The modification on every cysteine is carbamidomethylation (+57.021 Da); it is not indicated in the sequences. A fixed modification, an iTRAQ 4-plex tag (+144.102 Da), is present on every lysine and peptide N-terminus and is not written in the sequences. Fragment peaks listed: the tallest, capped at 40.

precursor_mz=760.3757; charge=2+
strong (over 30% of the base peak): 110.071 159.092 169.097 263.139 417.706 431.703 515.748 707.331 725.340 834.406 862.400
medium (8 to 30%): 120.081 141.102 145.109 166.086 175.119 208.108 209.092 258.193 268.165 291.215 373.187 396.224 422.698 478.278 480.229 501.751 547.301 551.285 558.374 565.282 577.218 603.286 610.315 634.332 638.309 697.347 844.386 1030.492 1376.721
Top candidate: LYGCSHPAVQPF (confidence 0.99)
PTMs: only the fixed ones
Error: -2.8 ppm
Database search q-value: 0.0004
Source protein: Cysteine-rich secretory protein 4 (Crisp4, E9PVG4)
Location: 270-281
Organism: Mus musculus
Precursor neutral mass: 1518.737 Da
Residues the ladder does not order: Y2-G3
Annotation: 110.071 [Imm-H] | 120.081 [Imm-F] | 141.102 [internal PA-CO] | 145.109 [whole tag] | 166.086 [y1] | 169.097 [internal PA] | 258.193 [b1] | 263.139 [y2] | 268.165 [internal PAV] | 373.187 [y3-H2O] | 396.224 [internal PAVQ] | 422.698 [b6-H2O^2] | 431.703 [b6^2] | 478.278 [b3] | 480.229 [b7^2] | 515.748 [b8^2] | 565.282 [b9^2] | 610.315 [a4] | 638.309 [b4] | 697.347 [a5] | 707.331 [b5-H2O] | 725.340 [b5] | 834.406 [a6] | 844.386 [b6-H2O] | 862.400 [b6] | 1030.492 [b8]

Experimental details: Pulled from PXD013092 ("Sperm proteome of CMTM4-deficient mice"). Sample origin: Mus musculus. The sample: material: sperm; itraq mix: Cmtm4 knockout and wild type. The proteins had been digested by trypsin. Data acquired on Q Exactive.